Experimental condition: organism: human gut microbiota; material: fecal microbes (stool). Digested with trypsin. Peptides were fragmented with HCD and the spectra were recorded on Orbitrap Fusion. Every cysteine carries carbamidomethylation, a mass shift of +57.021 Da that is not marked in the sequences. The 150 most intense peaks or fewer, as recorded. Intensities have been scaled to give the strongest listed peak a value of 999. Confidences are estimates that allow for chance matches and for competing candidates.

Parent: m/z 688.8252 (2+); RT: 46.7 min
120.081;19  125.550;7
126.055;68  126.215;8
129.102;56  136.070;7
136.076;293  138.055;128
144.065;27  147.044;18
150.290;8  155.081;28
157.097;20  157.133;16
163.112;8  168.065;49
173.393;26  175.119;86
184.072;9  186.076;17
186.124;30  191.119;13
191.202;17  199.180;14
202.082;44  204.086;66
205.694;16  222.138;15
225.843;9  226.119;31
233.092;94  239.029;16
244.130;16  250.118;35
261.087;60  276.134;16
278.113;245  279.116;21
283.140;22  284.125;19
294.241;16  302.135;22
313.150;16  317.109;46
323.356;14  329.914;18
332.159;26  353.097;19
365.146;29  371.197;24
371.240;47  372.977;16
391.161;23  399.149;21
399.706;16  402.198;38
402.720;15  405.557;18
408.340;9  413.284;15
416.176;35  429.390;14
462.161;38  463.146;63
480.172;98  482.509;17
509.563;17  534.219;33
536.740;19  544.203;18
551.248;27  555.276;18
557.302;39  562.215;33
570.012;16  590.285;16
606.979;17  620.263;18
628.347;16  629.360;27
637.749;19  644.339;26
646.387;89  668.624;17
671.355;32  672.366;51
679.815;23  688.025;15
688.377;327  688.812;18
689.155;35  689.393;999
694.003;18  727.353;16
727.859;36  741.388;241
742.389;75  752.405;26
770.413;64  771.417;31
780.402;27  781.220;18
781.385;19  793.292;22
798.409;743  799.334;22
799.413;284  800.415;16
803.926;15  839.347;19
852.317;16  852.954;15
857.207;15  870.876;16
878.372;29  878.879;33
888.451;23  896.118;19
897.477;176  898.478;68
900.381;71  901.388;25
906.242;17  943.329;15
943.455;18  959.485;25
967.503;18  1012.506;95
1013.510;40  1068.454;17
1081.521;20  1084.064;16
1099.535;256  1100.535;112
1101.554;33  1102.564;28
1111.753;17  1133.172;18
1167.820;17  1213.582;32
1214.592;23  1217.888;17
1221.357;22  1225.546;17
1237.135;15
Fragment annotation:
m/z 175.12: y1 +R
m/z 371.24: y3 +PV
m/z 557.30: y5 +GT(+27.99)
m/z 644.34: y6 +S
m/z 741.39: y7 +P
m/z 371.20: y7++
m/z 798.41: y8 +G
m/z 399.71: y8++
m/z 897.48: y9 +V
m/z 1012.51: y10 +D
m/z 1099.54: y11 +S
m/z 1213.58: y12 +N
m/z 278.11: b2 +YN
m/z 365.15: b3 +S
m/z 480.17: b4 +D
m/z 780.40: y8-H2O
m/z 781.39: y8-NH3
m/z 1081.52: y11-H2O
m/z 261.09: b2-NH3
m/z 462.16: b4-H2O
m/z 463.15: b4-NH3
m/z 562.22: b5-NH3
m/z 250.12: a2
m/z 679.82: parent-H2O++
m/z 129.10: internal-VG-CO
m/z 155.08: internal-GP
m/z 157.10: internal-VG
m/z 184.07: internal-NS-H2O
m/z 202.08: internal-NS
m/z 284.13: internal-GT(+27.99)P
m/z 302.14: internal-SDV
m/z 317.11: internal-NSD
m/z 416.18: internal-NSDV
m/z 136.08: imm Y
m/z 279.12: b2 M+1
m/z 742.39: y7 M+1
m/z 799.41: y8 M+1
m/z 800.42: y8 M+2
m/z 898.48: y9 M+1
m/z 1013.51: y10 M+1
m/z 1100.54: y11 M+1
m/z 1214.59: y12 M+1
Assignment: YNSDVGPSGT(+27.99)PVR
Posterior probability: 85%
Other contenders: something unlisted [15%]
Calculated monoisotopic mass: 1375.6368 Da
Mass error: -0.7 ppm
Backbone bonds with an ion: 10 of 12
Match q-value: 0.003
Neutral mass: 1375.636 Da